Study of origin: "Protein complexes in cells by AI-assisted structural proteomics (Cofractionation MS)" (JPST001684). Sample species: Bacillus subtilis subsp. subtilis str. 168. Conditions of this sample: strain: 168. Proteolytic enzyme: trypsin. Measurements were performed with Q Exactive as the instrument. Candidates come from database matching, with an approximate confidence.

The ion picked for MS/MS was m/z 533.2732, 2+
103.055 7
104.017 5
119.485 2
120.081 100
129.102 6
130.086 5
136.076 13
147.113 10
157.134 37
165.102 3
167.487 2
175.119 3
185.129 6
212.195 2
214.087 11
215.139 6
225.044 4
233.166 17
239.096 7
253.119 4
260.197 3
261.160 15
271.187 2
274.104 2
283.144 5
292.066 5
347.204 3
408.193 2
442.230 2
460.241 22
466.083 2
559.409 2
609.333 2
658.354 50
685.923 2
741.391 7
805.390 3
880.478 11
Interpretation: FLGDPKM[Oxidation]NK
Match confidence: 45%
Observed mass: 1064.532 Da
Matched peaks:
120.081 → immonium F
129.102 → y1-H2O
130.086 → y1-NH3
147.113 → y1
233.166 → a2
261.160 → b2
408.193 → y3
658.354 → b6
741.391 → y7-CH4SO
805.390 → b7